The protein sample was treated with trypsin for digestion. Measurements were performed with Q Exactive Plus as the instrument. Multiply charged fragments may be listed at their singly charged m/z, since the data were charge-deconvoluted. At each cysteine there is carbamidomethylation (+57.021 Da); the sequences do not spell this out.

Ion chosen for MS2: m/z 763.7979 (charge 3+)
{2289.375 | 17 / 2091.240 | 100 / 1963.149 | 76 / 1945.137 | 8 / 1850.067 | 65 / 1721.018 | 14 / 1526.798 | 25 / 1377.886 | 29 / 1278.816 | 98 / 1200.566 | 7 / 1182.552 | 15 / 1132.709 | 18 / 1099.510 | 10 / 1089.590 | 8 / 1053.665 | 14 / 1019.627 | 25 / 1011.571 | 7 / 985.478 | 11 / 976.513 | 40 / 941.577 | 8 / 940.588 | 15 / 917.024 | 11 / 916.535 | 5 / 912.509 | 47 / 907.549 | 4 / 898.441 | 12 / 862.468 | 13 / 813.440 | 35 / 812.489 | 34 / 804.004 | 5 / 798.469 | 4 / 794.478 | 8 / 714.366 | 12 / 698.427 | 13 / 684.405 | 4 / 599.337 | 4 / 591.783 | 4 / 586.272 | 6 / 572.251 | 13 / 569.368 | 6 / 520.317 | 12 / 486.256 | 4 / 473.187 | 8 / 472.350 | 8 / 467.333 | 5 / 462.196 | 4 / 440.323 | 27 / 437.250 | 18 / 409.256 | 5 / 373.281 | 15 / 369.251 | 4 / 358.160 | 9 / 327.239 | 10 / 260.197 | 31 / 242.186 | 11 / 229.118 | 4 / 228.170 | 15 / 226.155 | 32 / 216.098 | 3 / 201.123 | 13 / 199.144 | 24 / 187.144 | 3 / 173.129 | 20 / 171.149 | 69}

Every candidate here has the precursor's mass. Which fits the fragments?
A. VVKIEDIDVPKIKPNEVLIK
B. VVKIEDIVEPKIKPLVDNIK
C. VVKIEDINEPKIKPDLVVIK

Answer: A, VVKIEDIDVPKIKPNEVLIK. The b and y ion matches total 19 for A, 11 for B and 11 for C.

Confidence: very strong
Ion assignments:
- 171.149: a2
- 187.144: y3++
- 199.144: b2
- 201.123: internal-DI-CO
- 226.155: internal-PK
- 228.170: internal-VK
- 229.118: internal-DI
- 242.186: y2-H2O
- 260.197: y2
- 327.239: b3
- 358.160: internal-IED
- 373.281: y3
- 440.323: b4
- 467.333: internal-PKIK
- 472.350: y4
- 473.187: internal-EDID
- 486.256: internal-KIED
- 569.368: b5
- 794.478: y7-H2O
- 812.489: y7
- 912.509: b8
- 916.535: y16-H2O++
- 917.024: y16-NH3++
- 940.588: y8
- 1011.571: b9
- 1053.665: y9
- 1278.816: y11
- 1377.886: y12
- 1721.018: y15
- 1850.067: y16
- 1945.137: y17-H2O
- 1963.149: y17
- 2091.240: y18
- 2289.375: precursor